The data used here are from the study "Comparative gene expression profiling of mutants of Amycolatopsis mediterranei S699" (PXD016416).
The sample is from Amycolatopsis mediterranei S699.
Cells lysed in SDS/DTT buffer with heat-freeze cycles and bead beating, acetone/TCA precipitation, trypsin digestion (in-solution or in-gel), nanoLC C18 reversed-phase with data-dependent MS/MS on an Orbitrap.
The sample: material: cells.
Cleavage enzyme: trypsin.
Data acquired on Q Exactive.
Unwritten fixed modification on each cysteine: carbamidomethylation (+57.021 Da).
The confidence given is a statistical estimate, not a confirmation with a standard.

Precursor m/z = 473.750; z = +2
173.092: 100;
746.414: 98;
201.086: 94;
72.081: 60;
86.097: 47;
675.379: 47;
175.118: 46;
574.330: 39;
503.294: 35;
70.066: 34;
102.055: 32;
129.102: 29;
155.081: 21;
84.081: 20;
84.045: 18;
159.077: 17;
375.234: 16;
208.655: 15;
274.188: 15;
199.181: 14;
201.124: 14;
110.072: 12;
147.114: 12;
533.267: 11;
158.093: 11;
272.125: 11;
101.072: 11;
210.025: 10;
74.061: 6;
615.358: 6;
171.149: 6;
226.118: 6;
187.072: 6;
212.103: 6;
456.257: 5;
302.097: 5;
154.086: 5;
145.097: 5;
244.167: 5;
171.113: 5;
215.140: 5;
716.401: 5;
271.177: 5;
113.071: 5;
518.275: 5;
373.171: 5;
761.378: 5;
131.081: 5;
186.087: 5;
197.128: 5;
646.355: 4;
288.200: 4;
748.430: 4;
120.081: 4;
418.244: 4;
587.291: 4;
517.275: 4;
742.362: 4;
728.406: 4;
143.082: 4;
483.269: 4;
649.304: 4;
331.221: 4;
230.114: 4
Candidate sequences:
1) AEATAQSLR - very strong
Modified residues: none
Molecular formula: C38H67N13O15
Explained intensity: 60%
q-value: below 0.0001
Stretches of unproven order: A1-E2
Matched peaks:
173.092: 100 [a2];
746.414: 98 [y7];
201.086: 94 [b2];
72.081: 60 [unknown];
86.097: 47 [imm(L/I)];
675.379: 47 [y6];
175.118: 46 [y1];
574.330: 39 [y5];
503.294: 35 [y4];
70.066: 34 [unknown];
102.055: 32 [imm(E)];
129.102: 29 [unknown];
155.081: 21 [unknown];
84.081: 20 [unknown];
84.045: 18 [imm(E-H2O)];
159.077: 17 [unknown];
375.234: 16 [y3];
208.655: 15 [unknown];
274.188: 15 [unknown];
199.181: 14 [unknown];
201.124: 14 [int SL];
110.072: 12 [unknown];
147.114: 12 [unknown];
533.267: 11 [unknown];
158.093: 11 [y1-NH3];
272.125: 11 [b3];
101.072: 11 [imm(Q)];
210.025: 10 [unknown];
74.061: 6 [imm(T)];
615.358: 6 [unknown];
171.149: 6 [unknown];
226.118: 6 [unknown];
187.072: 6 [unknown];
212.103: 6 [unknown];
456.257: 5 [unknown];
302.097: 5 [unknown];
154.086: 5 [unknown];
145.097: 5 [unknown];
244.167: 5 [unknown];
171.113: 5 [unknown];
215.140: 5 [unknown];
716.401: 5 [unknown];
271.177: 5 [y2-NH3];
113.071: 5 [unknown];
518.275: 5 [unknown];
373.171: 5 [b4];
761.378: 5 [unknown];
131.081: 5 [unknown];
186.087: 5 [unknown];
197.128: 5 [unknown];
646.355: 4 [unknown];
288.200: 4 [y2];
748.430: 4 [unknown];
120.081: 4 [unknown];
418.244: 4 [unknown];
587.291: 4 [unknown];
517.275: 4 [unknown];
742.362: 4 [unknown];
728.406: 4 [y7-H2O];
143.082: 4 [unknown];
483.269: 4 [unknown];
649.304: 4 [unknown];
331.221: 4 [unknown];
230.114: 4 [unknown]